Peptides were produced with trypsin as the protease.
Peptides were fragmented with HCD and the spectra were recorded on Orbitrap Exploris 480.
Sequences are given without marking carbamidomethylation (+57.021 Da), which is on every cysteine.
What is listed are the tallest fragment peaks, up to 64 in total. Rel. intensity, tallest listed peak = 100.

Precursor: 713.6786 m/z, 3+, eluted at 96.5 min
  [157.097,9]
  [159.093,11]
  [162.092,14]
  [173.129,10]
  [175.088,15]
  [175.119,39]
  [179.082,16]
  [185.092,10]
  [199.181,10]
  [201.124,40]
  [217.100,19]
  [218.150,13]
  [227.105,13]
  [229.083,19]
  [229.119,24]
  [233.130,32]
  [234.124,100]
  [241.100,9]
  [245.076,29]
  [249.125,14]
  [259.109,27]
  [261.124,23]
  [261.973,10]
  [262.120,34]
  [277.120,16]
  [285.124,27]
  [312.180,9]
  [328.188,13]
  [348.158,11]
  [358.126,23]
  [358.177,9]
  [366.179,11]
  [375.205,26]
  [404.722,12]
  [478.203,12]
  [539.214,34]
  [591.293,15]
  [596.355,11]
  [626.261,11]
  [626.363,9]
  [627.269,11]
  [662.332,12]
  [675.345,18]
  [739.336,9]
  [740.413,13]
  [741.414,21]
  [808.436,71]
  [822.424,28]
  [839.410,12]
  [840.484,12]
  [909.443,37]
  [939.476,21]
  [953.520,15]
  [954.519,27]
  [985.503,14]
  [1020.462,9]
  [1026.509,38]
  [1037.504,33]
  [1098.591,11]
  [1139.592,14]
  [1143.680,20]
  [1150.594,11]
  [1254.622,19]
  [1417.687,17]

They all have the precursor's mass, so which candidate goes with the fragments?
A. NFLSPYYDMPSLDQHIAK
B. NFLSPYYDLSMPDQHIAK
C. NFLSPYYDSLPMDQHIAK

B, sequence NFLSPYYDLSMPDQHIAK. Matching b and y ions: 9 for A, 12 for B and 9 for C.

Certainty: high
Peak assignments:
ion	m/z
a2+	234.124
y7+	808.436
y2-NH3+	201.124
y9+	1026.509
int(PYYD)	539.214
b2+	262.120
b3+	375.205
y8+	939.476
y11+	1254.622
y12+	1417.687
int(PDQHI)	591.293
y10+	1139.592
y2+	218.150
int(PDQHIA)	662.332
y7++	404.722
y14++	839.410
y5+	596.355
int(SPY)	348.158
int(PYYDLS)	739.336
b3-NH3+	358.177